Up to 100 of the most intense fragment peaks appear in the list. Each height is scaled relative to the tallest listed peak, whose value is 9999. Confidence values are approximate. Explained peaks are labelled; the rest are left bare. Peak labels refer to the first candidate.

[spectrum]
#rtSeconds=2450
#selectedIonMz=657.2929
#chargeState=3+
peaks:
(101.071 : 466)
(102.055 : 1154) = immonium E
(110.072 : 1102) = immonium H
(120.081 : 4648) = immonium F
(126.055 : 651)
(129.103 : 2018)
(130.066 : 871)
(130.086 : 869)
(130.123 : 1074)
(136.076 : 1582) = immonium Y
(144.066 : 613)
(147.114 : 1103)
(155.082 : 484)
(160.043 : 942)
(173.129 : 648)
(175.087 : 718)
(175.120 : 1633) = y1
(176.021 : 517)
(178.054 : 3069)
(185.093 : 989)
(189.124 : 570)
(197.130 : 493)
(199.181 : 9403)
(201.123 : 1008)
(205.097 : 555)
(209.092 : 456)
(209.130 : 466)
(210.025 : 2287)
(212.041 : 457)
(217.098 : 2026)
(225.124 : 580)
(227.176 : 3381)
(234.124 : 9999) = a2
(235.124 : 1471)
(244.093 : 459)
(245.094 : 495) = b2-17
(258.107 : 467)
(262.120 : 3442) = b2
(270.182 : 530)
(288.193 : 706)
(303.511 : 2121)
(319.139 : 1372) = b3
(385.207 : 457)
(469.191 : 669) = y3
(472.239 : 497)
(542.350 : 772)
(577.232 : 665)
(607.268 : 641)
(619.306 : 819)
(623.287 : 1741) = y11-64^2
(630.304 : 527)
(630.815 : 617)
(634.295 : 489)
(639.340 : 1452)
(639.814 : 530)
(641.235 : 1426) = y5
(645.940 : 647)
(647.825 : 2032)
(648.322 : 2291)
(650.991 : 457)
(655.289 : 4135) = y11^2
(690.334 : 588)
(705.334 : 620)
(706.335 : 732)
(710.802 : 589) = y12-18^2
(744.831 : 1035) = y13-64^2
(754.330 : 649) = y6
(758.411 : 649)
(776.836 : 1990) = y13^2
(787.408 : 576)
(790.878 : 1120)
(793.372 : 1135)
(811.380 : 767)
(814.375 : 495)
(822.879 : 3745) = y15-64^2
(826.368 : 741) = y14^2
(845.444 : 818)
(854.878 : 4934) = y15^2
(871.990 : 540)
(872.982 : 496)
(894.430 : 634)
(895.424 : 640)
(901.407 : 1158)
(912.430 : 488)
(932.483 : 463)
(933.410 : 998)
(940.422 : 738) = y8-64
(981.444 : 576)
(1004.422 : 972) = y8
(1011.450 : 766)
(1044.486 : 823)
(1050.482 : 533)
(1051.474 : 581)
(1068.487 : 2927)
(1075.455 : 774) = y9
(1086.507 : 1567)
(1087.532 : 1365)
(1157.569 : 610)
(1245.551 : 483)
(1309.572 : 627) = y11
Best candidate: NFGVNEPHASYLGDM(+15.99)M(+15.99)R [99%]
PTMs: oxidation on M15 and oxidation on M16 | Monoisotopic mass: 1968.8458 Da | Error: +5.6 ppm | Matched intensity: 39% | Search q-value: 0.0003 | Protein match: Glycoside hydrolase family 9 protein (KB449_19600, A0ABT6TK39) | Residues: 723-739 | Observed mass: 1968.857 Da | Stretches of unproven order: N1-F2, N5-E6, P7-H8, S10-Y11, G13-D14

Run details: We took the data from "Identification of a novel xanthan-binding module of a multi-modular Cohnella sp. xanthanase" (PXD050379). Source organism: Cohnella sp. Sample conditions: strain: 56 VKM B-36720; genome: JAZDQE000000000; material: culture supernatant (secretome); extract: in-gel tryptic digest. Proteins were digested with trypsin. Instrument = Q Exactive HF; fragmentation = HCD.